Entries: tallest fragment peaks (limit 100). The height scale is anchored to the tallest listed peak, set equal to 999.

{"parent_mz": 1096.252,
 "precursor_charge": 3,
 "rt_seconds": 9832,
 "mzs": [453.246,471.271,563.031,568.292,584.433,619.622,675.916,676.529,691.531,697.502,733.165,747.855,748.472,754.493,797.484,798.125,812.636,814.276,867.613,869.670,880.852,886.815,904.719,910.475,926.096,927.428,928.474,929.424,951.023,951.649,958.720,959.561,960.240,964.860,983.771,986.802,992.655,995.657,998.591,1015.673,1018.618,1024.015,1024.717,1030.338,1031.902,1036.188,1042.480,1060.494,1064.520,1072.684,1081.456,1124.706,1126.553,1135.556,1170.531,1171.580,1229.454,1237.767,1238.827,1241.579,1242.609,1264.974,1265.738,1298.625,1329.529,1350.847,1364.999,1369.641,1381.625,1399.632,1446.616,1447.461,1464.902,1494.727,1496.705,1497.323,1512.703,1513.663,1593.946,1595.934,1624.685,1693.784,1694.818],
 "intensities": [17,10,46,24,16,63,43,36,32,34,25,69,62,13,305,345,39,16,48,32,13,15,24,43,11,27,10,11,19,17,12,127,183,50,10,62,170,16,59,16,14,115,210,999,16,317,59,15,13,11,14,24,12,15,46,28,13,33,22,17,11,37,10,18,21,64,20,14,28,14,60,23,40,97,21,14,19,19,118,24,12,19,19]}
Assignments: 1126.553 y10; 1241.579 y11 +D; 1369.641 y12 +Q; 1693.784 y15 +PNI; 697.502 b4; 754.493 b5 +G; 867.613 b6 +I; 995.657 b7 +Q; 1124.706 b8 +E; 1237.767 b9 +L; 1350.847 b10 +L; 1464.902 b11 +N; 1593.946 b12 +E
Matches:
1) [+229.1629]-QILLGIQELLNEPNIQDPAQAEAYTIY [90%]
Modified residues: a TMT 6/10/11-plex tag on the N-terminus
Molecular formula: C146[13C]4H237N34[15N]O47
Calculated monoisotopic mass: 3285.7336 Da
Intensity explained: 9%
Bonds covered: 12 of 26
Protein's organism: Homo sapiens
Measured neutral mass: 3285.734 Da
Specificity: one end was not made by the enzyme

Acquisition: Sample organism: Homo sapiens. Digestion enzyme: trypsin. Precursors were fragmented using CID; instrument: Orbitrap Fusion Lumos.